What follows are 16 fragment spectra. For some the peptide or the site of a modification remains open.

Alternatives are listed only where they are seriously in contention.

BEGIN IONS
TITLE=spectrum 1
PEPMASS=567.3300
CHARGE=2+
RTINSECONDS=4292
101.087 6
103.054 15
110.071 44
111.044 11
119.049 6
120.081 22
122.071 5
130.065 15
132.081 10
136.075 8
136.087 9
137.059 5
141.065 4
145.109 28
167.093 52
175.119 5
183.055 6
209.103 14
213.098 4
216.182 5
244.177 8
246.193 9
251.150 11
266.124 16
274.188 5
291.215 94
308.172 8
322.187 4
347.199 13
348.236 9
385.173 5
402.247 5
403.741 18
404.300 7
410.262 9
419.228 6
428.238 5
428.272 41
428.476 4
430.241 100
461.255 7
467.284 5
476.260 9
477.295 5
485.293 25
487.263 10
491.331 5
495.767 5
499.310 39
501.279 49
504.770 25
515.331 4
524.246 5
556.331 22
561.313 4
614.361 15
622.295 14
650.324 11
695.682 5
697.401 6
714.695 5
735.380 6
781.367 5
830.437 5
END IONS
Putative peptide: not identified
Measured neutral mass: 1132.645 Da

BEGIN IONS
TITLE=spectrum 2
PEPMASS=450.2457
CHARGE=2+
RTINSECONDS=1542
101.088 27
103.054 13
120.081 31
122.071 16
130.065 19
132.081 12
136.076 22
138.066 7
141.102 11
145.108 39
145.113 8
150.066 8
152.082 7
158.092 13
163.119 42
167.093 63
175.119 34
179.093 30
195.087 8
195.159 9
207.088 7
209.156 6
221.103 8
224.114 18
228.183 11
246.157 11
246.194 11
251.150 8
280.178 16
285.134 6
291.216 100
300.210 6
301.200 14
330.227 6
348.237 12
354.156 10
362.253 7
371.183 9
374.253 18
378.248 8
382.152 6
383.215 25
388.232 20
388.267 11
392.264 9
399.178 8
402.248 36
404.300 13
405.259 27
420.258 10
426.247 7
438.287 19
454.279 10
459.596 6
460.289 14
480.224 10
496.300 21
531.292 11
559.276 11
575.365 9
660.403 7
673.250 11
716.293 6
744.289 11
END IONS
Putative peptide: no peptide assigned
Measured neutral mass: 898.477 Da

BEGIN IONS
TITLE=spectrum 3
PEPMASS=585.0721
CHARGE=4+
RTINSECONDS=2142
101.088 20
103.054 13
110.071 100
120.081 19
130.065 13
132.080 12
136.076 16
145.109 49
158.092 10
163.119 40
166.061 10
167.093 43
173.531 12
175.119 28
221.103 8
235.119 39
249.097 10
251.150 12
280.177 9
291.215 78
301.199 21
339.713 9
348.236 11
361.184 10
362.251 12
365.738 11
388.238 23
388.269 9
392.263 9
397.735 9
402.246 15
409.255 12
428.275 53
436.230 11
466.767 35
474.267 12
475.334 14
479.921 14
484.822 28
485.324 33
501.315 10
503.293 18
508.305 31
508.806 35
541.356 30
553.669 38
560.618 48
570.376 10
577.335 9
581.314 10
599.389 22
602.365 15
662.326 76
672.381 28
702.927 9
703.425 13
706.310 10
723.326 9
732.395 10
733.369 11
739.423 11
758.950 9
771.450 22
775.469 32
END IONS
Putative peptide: [iTRAQ4plex]-YTC[Carbamidomethyl]HVQHEGLPK[iTRAQ4plex]PLTLR (uncertain, 55%)
Measured neutral mass: 2336.259 Da
Peak assignments: 110.071: H immonium, 145.109: cleaved tag, 485.324: y7²⁺ isotope, 175.119: y1, 484.822: y7²⁺, 599.389: y5, 136.076: Y immonium, 703.425: y11²⁺ isotope, 158.092: y1-NH3, 706.310: b4, 280.177: a1, 702.927: y11²⁺

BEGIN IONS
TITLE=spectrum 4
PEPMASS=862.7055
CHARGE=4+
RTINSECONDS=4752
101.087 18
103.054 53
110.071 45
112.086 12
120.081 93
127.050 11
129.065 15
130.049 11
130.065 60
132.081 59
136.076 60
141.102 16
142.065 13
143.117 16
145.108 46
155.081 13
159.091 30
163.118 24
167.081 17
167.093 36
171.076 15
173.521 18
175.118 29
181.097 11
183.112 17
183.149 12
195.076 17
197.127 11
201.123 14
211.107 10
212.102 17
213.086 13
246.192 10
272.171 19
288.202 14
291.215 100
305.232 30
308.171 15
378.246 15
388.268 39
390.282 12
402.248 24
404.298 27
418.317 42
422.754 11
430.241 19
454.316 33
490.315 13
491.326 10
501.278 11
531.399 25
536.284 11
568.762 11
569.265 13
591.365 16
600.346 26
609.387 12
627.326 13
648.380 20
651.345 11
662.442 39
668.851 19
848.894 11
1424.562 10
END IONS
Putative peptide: not identified
Measured neutral mass: 3446.793 Da

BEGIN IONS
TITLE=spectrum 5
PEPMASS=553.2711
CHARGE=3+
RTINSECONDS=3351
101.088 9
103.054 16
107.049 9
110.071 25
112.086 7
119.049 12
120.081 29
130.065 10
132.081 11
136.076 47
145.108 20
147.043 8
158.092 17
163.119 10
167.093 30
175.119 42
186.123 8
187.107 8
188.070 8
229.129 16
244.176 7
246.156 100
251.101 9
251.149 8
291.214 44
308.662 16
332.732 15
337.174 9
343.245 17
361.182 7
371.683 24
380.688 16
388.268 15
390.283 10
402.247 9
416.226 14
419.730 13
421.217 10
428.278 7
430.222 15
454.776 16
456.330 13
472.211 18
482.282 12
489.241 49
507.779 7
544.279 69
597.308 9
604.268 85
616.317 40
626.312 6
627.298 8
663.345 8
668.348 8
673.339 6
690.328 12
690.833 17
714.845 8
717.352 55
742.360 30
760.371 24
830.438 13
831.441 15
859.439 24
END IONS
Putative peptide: unidentified
Measured neutral mass: 1656.791 Da

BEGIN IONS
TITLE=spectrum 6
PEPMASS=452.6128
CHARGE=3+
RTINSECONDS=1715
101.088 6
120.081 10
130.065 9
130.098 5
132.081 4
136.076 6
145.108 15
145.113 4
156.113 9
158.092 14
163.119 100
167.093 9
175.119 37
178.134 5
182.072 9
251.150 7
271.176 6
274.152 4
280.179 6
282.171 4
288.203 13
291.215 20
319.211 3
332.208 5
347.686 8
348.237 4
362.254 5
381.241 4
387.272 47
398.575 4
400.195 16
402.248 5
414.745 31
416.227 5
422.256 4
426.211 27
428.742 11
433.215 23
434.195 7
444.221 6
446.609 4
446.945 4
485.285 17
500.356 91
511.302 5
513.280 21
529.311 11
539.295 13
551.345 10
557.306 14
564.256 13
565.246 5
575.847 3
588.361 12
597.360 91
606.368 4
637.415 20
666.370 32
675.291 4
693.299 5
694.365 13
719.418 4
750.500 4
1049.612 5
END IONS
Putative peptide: not identified
Measured neutral mass: 1354.817 Da

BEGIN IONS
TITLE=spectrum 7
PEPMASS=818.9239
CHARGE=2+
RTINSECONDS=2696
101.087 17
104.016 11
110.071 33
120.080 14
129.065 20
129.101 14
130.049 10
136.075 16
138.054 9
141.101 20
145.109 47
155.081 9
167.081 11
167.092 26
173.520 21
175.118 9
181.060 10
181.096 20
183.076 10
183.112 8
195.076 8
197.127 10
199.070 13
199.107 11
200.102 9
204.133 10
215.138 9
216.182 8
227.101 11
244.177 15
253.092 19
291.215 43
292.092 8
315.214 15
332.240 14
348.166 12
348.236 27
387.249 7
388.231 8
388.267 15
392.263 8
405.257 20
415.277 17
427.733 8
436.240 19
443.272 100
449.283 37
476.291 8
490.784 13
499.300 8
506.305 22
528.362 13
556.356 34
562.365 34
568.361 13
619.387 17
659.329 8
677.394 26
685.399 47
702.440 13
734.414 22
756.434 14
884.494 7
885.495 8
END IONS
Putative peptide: unassigned
Measured neutral mass: 1635.833 Da

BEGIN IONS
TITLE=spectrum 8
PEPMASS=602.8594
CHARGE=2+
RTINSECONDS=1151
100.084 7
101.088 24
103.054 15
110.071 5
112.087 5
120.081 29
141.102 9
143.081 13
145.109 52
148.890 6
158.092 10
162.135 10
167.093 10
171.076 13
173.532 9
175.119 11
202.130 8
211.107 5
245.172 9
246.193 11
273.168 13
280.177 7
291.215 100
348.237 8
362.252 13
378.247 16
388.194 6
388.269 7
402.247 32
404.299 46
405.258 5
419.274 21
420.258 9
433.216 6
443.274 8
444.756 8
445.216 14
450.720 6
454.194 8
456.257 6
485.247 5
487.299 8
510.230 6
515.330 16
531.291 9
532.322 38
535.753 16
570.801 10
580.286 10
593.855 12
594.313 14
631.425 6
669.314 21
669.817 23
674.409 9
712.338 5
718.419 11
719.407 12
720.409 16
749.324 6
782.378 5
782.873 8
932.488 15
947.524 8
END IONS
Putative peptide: [iTRAQ4plex]-ITQDAQLK[iTRAQ4plex] (uncertain, 55%)
Measured neutral mass: 1203.704 Da
Peak assignments: 291.215: y1, 145.109: cleaved tag, 404.299: y2, 515.330: y3-NH3, 593.855: p-H2O²⁺, 718.419: y5, 947.524: y7, 487.299: b3

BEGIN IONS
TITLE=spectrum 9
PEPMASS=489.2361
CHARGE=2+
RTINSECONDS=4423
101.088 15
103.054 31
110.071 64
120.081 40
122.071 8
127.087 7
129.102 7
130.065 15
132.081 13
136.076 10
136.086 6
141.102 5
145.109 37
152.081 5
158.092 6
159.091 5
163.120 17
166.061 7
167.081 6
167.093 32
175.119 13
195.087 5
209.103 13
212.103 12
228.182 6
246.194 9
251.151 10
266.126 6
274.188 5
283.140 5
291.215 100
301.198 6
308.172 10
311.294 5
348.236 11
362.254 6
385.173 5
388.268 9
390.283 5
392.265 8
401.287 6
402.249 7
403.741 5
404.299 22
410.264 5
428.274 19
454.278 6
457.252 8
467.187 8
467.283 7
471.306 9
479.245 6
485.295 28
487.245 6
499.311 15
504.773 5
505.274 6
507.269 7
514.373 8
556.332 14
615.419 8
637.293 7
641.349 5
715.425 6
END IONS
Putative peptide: not identified
Measured neutral mass: 976.458 Da

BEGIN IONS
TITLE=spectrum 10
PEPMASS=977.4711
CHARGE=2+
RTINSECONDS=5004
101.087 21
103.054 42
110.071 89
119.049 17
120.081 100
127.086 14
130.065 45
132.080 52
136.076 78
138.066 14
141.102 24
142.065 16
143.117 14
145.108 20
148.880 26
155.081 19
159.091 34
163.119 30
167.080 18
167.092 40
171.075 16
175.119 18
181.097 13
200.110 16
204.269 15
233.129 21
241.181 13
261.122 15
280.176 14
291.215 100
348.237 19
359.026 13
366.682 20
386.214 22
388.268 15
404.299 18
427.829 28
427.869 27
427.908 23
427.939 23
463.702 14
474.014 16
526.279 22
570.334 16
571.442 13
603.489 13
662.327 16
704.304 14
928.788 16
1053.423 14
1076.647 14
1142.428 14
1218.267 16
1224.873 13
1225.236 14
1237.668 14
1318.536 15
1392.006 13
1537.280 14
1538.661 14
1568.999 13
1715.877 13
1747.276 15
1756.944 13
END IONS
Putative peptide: none found
Measured neutral mass: 1952.928 Da

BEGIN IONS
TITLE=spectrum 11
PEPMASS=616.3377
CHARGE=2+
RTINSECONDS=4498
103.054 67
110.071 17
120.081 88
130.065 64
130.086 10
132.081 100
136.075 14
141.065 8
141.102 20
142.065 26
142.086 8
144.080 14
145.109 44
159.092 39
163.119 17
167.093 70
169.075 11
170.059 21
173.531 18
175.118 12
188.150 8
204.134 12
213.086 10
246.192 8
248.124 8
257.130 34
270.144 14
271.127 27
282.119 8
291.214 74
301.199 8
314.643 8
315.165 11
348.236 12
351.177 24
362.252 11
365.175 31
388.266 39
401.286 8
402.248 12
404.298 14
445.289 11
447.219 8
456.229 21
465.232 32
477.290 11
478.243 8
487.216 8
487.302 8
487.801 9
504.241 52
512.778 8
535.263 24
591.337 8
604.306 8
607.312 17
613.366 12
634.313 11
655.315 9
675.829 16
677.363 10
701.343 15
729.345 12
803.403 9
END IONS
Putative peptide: no reliable match
Measured neutral mass: 1230.661 Da

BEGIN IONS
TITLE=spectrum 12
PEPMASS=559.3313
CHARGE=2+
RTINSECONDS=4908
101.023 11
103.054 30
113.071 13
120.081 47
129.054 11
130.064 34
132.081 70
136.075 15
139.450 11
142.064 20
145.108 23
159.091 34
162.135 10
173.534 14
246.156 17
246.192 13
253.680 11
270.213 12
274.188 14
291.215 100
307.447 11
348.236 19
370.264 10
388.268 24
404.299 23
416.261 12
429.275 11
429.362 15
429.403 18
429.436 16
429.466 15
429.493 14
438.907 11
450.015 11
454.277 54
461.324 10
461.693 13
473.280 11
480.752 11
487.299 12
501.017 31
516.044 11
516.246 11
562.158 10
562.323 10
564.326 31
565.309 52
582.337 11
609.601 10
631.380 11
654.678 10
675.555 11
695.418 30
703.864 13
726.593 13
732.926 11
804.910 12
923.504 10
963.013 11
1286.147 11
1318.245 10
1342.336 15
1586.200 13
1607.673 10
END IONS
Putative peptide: no reliable match
Measured neutral mass: 1116.648 Da

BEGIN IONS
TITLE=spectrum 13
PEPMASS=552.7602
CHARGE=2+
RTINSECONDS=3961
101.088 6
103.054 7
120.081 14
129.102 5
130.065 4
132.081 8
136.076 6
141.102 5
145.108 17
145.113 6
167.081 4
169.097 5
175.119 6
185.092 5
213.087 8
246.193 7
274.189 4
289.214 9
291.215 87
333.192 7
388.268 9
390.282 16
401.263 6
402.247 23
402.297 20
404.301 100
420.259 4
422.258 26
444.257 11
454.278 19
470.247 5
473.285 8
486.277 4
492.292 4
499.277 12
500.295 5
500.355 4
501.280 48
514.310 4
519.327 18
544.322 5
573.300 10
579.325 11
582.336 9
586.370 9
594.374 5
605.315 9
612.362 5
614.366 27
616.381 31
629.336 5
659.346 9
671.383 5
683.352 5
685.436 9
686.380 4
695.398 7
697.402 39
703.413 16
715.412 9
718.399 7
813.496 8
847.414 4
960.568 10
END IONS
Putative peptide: [Acetyl]-MDSAGQGVAAR (outside chance, 30%)
Measured neutral mass: 1103.506 Da
Peak assignments: 473.285: y5, 175.119: y1

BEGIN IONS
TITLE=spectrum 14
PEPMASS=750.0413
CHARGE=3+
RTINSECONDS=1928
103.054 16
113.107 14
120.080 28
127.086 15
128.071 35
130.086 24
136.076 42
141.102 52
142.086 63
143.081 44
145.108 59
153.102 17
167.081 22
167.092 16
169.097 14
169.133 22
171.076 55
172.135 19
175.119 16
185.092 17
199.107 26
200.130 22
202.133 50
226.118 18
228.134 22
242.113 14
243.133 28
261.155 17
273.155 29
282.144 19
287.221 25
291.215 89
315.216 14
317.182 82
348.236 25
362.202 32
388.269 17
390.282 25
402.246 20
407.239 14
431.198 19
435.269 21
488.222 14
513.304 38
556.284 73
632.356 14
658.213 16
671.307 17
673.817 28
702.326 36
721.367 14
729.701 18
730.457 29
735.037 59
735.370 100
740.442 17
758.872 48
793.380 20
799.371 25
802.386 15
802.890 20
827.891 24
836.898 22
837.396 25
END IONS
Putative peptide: no reliable match
Measured neutral mass: 2247.102 Da

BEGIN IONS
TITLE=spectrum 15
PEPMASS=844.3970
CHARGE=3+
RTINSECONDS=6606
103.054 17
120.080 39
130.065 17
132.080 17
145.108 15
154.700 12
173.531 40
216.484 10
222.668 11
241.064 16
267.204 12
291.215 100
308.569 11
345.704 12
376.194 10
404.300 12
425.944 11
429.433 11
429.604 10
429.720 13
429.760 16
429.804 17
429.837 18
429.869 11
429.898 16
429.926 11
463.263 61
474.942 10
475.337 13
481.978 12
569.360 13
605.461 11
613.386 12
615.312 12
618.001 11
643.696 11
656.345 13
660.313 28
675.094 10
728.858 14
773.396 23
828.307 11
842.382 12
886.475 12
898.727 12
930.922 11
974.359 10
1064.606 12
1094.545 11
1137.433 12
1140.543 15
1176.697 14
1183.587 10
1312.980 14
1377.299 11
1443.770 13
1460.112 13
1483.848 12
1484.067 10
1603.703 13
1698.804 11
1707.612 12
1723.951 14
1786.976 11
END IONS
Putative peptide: unidentified
Measured neutral mass: 2530.169 Da

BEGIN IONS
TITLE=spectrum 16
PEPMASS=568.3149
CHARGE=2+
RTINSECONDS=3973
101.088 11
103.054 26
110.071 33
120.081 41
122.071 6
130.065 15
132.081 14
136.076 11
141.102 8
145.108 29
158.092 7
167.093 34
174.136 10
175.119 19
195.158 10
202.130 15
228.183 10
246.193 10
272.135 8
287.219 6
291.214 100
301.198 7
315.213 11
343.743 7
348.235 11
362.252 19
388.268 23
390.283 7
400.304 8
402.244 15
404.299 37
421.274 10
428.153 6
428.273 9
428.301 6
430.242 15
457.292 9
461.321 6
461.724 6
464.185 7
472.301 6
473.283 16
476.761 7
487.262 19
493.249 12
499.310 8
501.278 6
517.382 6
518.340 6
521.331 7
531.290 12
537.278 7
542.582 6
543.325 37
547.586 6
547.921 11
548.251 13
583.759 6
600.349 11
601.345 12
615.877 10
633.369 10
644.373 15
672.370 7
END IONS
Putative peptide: [iTRAQ4plex]-GISEQEGK[iTRAQ4plex] (favoured, 75%)
Measured neutral mass: 1134.615 Da
Peak assignments: 291.214: y1, 145.108: cleaved tag, 402.244: b3, 202.130: b1, 531.290: b4, 315.213: b2, 348.235: y2, 174.136: a1, 287.219: a2

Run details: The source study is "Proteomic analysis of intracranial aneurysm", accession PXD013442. The sample analysed here came from Homo sapiens. Sample conditions: material: brain vessel tissue; groups in itraq mix: control and three intracranial aneurysm subgroups (pooled). The protease used was trypsin. The peptide ions were fragmented by HCD; the mass spectrometer was LTQ Orbitrap.